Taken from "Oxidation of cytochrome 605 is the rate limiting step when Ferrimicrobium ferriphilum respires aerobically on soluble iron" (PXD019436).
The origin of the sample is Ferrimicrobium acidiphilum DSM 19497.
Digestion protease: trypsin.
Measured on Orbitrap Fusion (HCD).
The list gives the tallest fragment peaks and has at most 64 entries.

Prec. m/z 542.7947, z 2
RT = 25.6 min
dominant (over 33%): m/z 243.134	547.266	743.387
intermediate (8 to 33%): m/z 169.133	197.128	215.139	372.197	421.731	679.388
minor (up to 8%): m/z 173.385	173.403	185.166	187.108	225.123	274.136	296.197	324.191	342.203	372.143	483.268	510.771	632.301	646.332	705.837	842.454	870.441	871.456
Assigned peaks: 547.266 y4; 274.136 y4 2+; 646.332 y5; 743.387 y6; 372.197 y6 2+; 842.454 y7; 421.731 y7 2+; 243.134 b2; 342.203 b3; 483.268 y4-CH4SO; 679.388 y6-CH4SO; 225.123 b2-H2O; 324.191 b3-H2O; 215.139 a2; 169.133 internal VP-CO; 197.128 internal VP; 296.197 internal VPV
Top hit: ELVPVPM(ox)QR (confidence 0.99)
Modified residues: oxidation on M7; Precursor error: +0.2 ppm; Share of listed intensity explained: 95%; Cleavages seen: 4 of 8; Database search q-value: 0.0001; Source protein: cysteine-S-conjugate beta-lyase (patB, A0A0D8FX10); Location: 134-142; Taxon: Ferrimicrobium acidiphilum; Precursor neutral mass: 1083.575 Da